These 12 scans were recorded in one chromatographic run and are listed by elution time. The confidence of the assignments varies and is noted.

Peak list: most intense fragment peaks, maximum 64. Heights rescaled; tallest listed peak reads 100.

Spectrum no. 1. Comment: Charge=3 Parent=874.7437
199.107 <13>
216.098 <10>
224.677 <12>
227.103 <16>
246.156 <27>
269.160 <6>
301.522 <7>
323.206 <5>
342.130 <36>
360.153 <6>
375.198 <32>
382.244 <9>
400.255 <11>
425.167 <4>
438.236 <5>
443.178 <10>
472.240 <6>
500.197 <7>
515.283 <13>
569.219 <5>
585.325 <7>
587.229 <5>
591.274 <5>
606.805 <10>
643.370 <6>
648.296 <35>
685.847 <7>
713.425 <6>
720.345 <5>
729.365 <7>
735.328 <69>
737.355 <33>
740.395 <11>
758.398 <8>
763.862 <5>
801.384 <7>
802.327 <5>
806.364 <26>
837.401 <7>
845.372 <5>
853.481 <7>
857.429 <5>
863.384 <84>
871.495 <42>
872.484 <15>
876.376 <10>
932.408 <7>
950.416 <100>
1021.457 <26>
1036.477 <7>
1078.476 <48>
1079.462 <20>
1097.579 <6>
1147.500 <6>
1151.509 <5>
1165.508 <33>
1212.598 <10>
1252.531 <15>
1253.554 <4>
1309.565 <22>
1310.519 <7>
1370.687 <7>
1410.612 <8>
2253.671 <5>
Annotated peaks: none
Hits: unknown

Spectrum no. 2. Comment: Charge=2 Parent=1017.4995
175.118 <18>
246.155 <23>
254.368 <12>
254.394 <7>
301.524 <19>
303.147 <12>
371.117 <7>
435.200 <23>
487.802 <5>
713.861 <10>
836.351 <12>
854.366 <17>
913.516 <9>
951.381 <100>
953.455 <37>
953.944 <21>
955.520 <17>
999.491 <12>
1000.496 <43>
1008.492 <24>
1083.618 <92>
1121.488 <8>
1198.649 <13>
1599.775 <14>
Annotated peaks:
913.516  y(8)
1083.618  y(10) +GI
1198.649  y(11) +N[+0.9840]
435.200  b(3) +YRD
836.351  b(7)
951.381  b(8) +N[+0.9840]
1121.488  b(10) +GI
303.147  b(2)-NH3
1008.492  parent-H2O++
Hits:
* YRDGSQEN[+0.9840]GIPREEALAK (60%)
* anything else (40%)

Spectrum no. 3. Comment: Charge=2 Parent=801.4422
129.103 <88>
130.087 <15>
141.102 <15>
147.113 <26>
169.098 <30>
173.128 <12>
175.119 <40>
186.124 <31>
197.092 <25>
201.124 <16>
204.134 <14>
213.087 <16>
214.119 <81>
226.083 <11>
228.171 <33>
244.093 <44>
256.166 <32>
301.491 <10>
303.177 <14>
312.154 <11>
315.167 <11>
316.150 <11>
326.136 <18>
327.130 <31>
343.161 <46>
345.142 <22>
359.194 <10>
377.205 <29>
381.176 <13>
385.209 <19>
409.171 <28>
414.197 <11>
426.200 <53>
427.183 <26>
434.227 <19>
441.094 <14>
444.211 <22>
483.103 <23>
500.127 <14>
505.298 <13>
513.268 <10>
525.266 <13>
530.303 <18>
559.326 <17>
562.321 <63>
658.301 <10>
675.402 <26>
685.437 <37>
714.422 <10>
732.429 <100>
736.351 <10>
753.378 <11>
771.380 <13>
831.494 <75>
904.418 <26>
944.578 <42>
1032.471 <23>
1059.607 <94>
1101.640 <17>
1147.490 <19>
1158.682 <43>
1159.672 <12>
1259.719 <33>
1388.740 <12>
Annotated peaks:
147.113  y(1) +K
434.227  y(3) +TE[+57.0215]
562.321  y(4) +K
675.402  y(5) +I
732.429  y(6) +G
831.494  y(7) +V
944.578  y(8) +I
1059.607  y(9) +D
530.303  y(9)++
1158.682  y(10) +V
1259.719  y(11) +T
1388.740  y(12) +E
214.119  b(2) +VN
343.161  b(3) +E
444.211  b(4) +T
658.301  b(6) +VD
771.380  b(7) +I
129.103  y(1)-H2O
130.087  y(1)-NH3
316.150  y(2)-NH3
714.422  y(6)-H2O
197.092  b(2)-NH3
326.136  b(3)-NH3
426.200  b(4)-H2O
427.183  b(4)-NH3
525.266  b(5)-H2O
753.378  b(7)-H2O
186.124  a(2)
315.167  a(3)
173.128  internal-TV-CO
201.124  internal-TV
226.083  internal-NE-H2O
244.093  internal-NE
327.130  internal-NET-H2O
345.142  internal-NET
385.209  internal-DIVG
Hits:
* VNETVDIVGIKTE[+57.0215]K (45%)
* VNETVDIVGIK[+57.0215]TEK (30%)
* anything else (25%)
Localization is not certain.

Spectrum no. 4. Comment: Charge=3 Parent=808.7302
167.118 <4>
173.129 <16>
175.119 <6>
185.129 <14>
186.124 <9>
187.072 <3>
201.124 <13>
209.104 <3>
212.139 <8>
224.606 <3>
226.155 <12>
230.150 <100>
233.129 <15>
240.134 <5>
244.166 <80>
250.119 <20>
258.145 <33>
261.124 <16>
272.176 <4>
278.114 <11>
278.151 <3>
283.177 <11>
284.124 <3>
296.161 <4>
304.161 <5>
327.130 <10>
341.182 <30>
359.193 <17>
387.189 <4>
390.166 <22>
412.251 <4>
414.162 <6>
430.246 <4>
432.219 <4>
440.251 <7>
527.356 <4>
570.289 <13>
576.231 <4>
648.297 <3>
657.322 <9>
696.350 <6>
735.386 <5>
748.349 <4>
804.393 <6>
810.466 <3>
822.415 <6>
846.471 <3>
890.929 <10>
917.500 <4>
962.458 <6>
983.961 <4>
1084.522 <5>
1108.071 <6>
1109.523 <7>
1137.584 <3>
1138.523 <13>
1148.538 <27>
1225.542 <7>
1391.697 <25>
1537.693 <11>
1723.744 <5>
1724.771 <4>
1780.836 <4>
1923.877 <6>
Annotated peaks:
244.166  y(2) +PK
570.289  y(5) +PND
657.322  y(6) +S
804.393  y(7) +F
962.458  y(9) +SA
1109.523  y(10) +F
1391.697  y(13) +PGK
696.350  y(13)++
1780.836  y(16) +PYE
890.929  y(16)++
983.961  y(18)++ +GE
258.145  b(2) +[+57.0215]-TV
359.193  b(3) +T
226.155  y(2)-H2O
240.134  b(2)-H2O
341.182  b(3)-H2O
440.251  b(4)-H2O
230.150  a(2)
173.129  internal-VT-CO
186.124  internal-GK
187.072  internal-GE
201.124  internal-VT
233.129  internal-PY-CO
261.124  internal-PY
283.177  internal-PGK
284.124  internal-GEP
327.130  internal-PND
387.189  internal-TVGE
390.166  internal-EPY
414.162  internal-SPND
430.246  internal-PGKF
Hits:
* [+57.0215]-TVTVGEPYEPGKFSAFSPNDPK (70%)
* anything else (30%)

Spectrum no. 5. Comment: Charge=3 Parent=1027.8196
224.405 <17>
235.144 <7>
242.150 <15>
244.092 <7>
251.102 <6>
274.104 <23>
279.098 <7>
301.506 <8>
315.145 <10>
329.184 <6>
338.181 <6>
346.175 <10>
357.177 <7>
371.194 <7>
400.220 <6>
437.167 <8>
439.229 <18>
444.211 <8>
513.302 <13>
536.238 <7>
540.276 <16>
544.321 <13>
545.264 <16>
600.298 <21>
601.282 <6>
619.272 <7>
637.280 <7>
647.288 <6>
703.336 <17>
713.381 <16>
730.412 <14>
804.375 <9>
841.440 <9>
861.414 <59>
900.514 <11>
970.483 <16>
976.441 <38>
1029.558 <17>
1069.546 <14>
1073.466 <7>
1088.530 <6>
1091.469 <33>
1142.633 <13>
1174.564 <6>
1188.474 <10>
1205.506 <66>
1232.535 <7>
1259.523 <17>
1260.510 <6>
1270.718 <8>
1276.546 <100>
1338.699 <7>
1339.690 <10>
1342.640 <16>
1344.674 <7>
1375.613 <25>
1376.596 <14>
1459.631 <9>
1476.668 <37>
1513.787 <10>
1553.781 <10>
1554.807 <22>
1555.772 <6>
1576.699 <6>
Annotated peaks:
338.181  y(2) +YR
439.229  y(3) +T
540.276  y(4) +T
703.336  y(5) +Y
804.375  y(6) +T
861.414  y(7) +G
976.441  y(8) +D
1091.469  y(9) +D
1205.506  y(10) +N
1276.546  y(11) +A
1375.613  y(12) +V
1476.668  y(13) +T
329.184  b(3) +AEK
444.211  b(4) +D
600.298  b(6) +GV
713.381  b(7) +I
841.440  b(8) +Q
970.483  b(9) +E
1069.546  b(10) +V
1342.640  b(13) +SAD
1073.466  y(9)-H2O
1188.474  y(10)-NH3
1259.523  y(11)-NH3
1459.631  y(13)-NH3
242.150  internal-IQ
251.102  internal-DY-CO
274.104  internal-SAD
279.098  internal-DY
357.177  internal-QEV
371.194  internal-IQE
400.220  internal-KDGV
437.167  internal-SADY
Hits:
* AEKDGVIQEVSADYVTVANDDGTYTTYR selected as M+1 (99%)
Explained intensity: 67%
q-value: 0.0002
Order not shown by the fragments: A1-K3, G5-V6, S11-D13, Y14-V15, Y27-R28

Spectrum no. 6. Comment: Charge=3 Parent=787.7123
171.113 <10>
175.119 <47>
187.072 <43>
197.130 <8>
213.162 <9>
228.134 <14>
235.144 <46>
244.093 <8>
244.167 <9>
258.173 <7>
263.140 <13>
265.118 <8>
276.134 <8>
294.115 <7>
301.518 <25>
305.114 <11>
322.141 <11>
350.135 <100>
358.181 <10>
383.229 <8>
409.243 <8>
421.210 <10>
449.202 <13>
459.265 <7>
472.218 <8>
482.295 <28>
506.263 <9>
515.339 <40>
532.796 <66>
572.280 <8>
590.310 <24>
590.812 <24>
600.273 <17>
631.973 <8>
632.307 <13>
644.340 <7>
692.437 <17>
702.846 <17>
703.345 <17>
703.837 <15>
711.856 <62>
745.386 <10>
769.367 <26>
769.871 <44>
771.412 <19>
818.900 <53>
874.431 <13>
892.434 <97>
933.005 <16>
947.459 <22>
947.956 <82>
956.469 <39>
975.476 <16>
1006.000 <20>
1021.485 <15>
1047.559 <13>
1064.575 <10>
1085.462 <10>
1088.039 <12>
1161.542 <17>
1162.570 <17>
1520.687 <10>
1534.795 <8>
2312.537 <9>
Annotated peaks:
175.119  y(1) +R
515.339  y(4) +ALR
258.173  y(4)++
532.796  y(9)++
590.310  y(10)++ +D
711.856  y(12)++ +QD
769.367  y(13)++ +D
818.900  y(14)++ +V
892.434  y(15)++ +F
956.469  y(16)++ +Q
1006.000  y(17)++ +V
187.072  b(2) +GE
350.135  b(3) +Y
449.202  b(4) +V
771.412  y(7)-NH3
1047.559  y(9)-NH3
702.846  y(12)-H2O++
703.345  y(12)-NH3++
1520.687  y(13)-NH3
947.459  y(16)-H2O++
947.956  y(16)-NH3++
322.141  a(3)
421.210  a(4)
228.134  internal-VQ
235.144  internal-YV-CO
244.093  internal-DQ
263.140  internal-YV
276.134  internal-QF
590.812  y(10)++ M+1
769.871  y(13)++ M+1
Hits:
* GEYVQFVDQDDYLASDALRR selected as M+1 (99%)
Explained intensity: 71%
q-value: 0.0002
Order not shown by the fragments: G1-E2, Q9-D10, Y12-D16, A17-R19

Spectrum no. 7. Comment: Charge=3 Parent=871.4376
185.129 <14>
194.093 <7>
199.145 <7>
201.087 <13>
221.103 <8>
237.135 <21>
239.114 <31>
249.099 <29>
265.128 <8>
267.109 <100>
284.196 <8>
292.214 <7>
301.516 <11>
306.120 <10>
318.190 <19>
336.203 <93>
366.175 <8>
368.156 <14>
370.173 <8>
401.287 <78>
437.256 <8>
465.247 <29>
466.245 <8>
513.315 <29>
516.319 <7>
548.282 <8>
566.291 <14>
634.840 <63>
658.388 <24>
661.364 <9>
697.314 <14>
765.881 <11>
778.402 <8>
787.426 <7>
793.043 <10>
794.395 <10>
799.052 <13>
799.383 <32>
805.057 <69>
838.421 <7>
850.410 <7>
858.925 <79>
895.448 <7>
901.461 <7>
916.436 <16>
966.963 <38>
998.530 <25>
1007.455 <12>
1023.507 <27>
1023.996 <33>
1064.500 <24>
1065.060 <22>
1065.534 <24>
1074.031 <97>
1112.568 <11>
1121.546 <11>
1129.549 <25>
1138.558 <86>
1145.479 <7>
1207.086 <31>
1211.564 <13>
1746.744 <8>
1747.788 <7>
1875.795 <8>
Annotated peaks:
401.287  y(3) +IIR
516.319  y(4) +D
658.388  y(6) +AA
787.426  y(7) +E
901.461  y(8) +N
998.530  y(9) +P
1112.568  y(10) +N
634.840  y(11)++ +R
765.881  y(13)++ +FD
858.925  y(14)++ +W
916.436  y(15)++ +D
966.963  y(16)++ +T
1023.507  y(17)++ +L
1074.031  y(18)++ +T
1138.558  y(19)++ +E
1207.086  y(20)++ +H
805.057  y(20)+++
199.145  b(2) +VV
336.203  b(3) +H
465.247  b(4) +E
566.291  b(5) +T
895.448  b(8) +LTD
850.410  y(14)-NH3++
1065.534  y(18)-NH3++
1129.549  y(19)-H2O++
318.190  b(3)-H2O
548.282  b(5)-H2O
661.364  b(6)-H2O
201.087  internal-EA
237.135  internal-VH
239.114  internal-HE-CO
249.099  internal-HE-H2O
267.109  internal-HE
366.175  internal-VHE
368.156  internal-HET
Hits:
* VVHETLTDWFDRNPNEAADIIR selected as M+1 (99%)
Explained intensity: 76%
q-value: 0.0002
Order not shown by the fragments: F10-D11, I20-R22

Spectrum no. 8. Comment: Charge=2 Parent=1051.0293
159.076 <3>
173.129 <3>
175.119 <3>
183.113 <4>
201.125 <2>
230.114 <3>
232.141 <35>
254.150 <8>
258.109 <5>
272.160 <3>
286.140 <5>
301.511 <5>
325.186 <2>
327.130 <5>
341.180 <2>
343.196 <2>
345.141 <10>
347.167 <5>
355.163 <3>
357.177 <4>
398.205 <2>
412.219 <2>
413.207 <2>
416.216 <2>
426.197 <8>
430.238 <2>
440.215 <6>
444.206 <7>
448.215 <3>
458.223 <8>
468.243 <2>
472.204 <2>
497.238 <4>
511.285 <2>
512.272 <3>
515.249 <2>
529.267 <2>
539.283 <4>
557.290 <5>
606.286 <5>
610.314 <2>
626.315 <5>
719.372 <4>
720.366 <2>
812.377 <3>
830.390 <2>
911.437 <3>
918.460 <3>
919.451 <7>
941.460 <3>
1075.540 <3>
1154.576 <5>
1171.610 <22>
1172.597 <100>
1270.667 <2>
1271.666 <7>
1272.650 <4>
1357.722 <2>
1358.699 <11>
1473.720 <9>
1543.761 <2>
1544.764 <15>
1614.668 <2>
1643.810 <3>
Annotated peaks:
175.119  y(1) +R
232.141  y(2) +G
347.167  y(3) +N[+0.9840]
448.215  y(4) +T
606.286  y(6) +SA
719.372  y(7) +L
919.451  y(9) +AE
1075.540  y(11) +GV
1172.597  y(12) +P
1271.666  y(13) +V
1358.699  y(14) +S
1473.720  y(15) +D
1544.764  y(16) +A
1643.810  y(17) +V
201.125  b(2) +LS
272.160  b(3) +A
343.196  b(4) +A
458.223  b(5) +D
557.290  b(6) +V
830.390  b(9) +ADS
529.267  y(11)-H2O++
1154.576  y(12)-H2O
183.113  b(2)-H2O
254.150  b(3)-H2O
325.186  b(4)-H2O
440.215  b(5)-H2O
539.283  b(6)-H2O
610.314  b(7)-H2O
812.377  b(9)-H2O
911.437  b(10)-H2O
173.129  a(2)
159.076  internal-SA
230.114  internal-SAA
258.109  internal-AAD
286.140  internal-ADV
341.180  internal-SVPG
345.141  internal-SAAD
357.177  internal-AADV
Hits:
* LSAADVADSVPGVAELSATN[+0.9840]GR (99%)
Explained intensity: 75%
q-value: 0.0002
Order not shown by the fragments: L1-S2, G12-V13, A14-E15, S17-A18

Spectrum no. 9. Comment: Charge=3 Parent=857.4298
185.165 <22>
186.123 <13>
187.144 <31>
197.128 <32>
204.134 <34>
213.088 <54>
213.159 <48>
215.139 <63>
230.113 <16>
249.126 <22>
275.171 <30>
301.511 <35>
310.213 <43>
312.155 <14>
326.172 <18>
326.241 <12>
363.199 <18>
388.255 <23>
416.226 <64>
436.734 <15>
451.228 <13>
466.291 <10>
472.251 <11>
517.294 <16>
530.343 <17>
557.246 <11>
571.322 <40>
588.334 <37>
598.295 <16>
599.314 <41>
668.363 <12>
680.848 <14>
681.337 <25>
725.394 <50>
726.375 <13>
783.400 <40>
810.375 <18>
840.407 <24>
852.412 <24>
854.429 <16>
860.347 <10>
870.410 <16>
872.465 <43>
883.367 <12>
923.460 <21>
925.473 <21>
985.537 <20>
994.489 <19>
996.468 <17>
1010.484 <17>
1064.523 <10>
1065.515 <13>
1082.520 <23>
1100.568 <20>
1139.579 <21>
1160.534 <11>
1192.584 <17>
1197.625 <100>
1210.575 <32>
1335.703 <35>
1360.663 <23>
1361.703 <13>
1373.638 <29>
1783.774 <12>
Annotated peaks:
204.134  y(2) +GK
275.171  y(3) +A
388.255  y(4) +I
517.294  y(5) +E
588.334  y(6) +A
725.394  y(7) +H
363.199  y(7)++
872.465  y(8) +F
436.734  y(8)++
985.537  y(9) +I
1100.568  y(10) +D
1197.625  y(11) +P
599.314  y(11)++
680.848  y(12)++ +Y
215.139  b(2) +LT
571.322  b(5) +IWG
1082.520  b(10)
1210.575  b(11) +Q
1373.638  b(12) +Y
186.123  y(2)-H2O
197.128  b(2)-H2O
310.213  b(3)-H2O
1064.523  b(10)-H2O
1192.584  b(11)-H2O
187.144  a(2)
213.088  internal-PD
230.113  internal-TQ
326.172  internal-PDI
451.228  internal-HAEI
681.337  internal-PDIFHA
Hits:
* LTIWGN[+0.9840]HSATQYPDIFHAEIAGK (90%)
Explained intensity: 57%
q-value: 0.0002
Order not shown by the fragments: L1-T2, I3-G5, N6-T10, G22-K23

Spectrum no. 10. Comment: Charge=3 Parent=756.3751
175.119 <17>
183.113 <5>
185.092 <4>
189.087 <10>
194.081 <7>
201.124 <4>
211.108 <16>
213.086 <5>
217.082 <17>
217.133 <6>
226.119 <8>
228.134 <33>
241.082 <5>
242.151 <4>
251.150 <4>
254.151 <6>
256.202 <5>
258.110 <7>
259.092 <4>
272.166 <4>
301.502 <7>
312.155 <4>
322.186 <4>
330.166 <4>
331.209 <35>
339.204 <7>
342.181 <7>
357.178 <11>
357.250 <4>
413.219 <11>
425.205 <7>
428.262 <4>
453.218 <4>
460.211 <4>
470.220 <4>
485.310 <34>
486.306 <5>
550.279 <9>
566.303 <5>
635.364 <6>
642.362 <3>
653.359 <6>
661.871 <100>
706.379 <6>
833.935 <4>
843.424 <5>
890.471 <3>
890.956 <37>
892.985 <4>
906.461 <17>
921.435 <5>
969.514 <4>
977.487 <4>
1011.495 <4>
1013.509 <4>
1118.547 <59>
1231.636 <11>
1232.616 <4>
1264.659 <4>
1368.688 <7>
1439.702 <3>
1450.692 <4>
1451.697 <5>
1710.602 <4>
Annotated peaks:
175.119  y(1) +R
331.209  y(3) +GV
706.379  y(6) +FLD
906.461  y(8) +AE
1118.547  y(10) +PD
1231.636  y(11) +L
1368.688  y(12) +H
890.956  y(16)++
228.134  b(2) +VQ
357.178  b(3) +E
1011.495  y(18)-NH3++
211.108  b(2)-NH3
322.186  internal-AHL
342.181  internal-PPF
413.219  internal-PPFA
550.279  internal-PPFAH
Hits:
* VQEEPPFAHLPDAEFLDGVR selected as M+1 (90%)
Explained intensity: 44%
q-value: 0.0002
Order not shown by the fragments: V1-Q2, P5-A8, P11-D12, A13-E14, F15-D17, G18-V19

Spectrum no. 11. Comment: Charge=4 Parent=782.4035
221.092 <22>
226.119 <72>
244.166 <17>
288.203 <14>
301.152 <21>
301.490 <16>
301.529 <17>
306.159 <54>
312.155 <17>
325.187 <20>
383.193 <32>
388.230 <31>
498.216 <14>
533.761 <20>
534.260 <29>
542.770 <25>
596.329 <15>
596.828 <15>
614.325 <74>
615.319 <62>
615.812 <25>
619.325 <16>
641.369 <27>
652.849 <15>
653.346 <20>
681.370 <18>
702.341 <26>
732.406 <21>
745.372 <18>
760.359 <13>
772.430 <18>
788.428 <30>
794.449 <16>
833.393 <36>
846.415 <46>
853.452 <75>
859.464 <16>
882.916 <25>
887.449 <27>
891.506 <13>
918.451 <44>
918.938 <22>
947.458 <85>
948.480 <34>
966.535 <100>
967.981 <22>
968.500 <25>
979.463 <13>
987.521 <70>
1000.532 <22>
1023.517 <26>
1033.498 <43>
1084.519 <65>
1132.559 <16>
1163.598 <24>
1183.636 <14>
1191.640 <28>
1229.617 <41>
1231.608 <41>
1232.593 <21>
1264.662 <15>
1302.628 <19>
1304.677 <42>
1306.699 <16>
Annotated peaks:
388.230  y(4)
614.325  y(6) +PE
745.372  y(7) +M
846.415  y(8) +T
947.458  y(9) +T
1084.519  y(10) +H
542.770  y(10)++
1231.608  y(11) +F
1302.628  y(12) +A
702.341  y(13)++ +T
833.393  y(15)++ +FD
882.916  y(16)++ +V
918.451  y(17)++ +A
967.981  y(18)++ +V
301.152  b(3) +TAQ
641.369  b(6) +ALR
853.452  b(8) +PD
966.535  b(9) +L
1191.640  b(11) +PQ
596.329  b(11)++
681.370  b(13)++ +VA
533.761  y(10)-H2O++
534.260  y(10)-NH3++
226.119  internal-PQ
325.187  internal-PQV
596.828  b(11)++ M+1
Hits:
* TAQALRPDLPQVAVFDTAFHTTMPEAAAR selected as M+1 (99%)
Explained intensity: 52%
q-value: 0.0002
Order not shown by the fragments: T1-Q3, A4-R6, P7-D8, P10-Q11, F15-D16, P24-E25, A26-R29

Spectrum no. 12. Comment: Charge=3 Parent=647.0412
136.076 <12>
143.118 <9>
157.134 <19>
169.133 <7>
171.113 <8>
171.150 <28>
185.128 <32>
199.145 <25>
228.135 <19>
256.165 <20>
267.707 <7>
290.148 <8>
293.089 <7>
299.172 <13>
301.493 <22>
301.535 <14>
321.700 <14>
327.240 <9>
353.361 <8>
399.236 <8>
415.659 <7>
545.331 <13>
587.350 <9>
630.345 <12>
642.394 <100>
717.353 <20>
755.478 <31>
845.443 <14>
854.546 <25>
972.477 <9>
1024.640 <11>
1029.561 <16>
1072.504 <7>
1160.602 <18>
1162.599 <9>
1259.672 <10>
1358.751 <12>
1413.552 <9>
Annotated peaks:
642.394  y(6)
321.700  y(6)++
755.478  y(7) +L
854.546  y(8) +V
199.145  b(2) +VV
171.150  a(2)
Hits:
* VVIDASNGSAGLVLPSLLGR selected as M+1 (85%)
* anything else (15%)
Explained intensity: 36%
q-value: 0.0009
Order not shown by the fragments: I3-L12, P15-R20

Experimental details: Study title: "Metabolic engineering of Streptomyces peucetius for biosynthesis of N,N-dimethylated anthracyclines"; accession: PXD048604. The sample is from Streptomyces peucetius subsp. caesius. The enzyme used for digestion was trypsin. MS/MS on Q Exactive HF, fragmentation by HCD.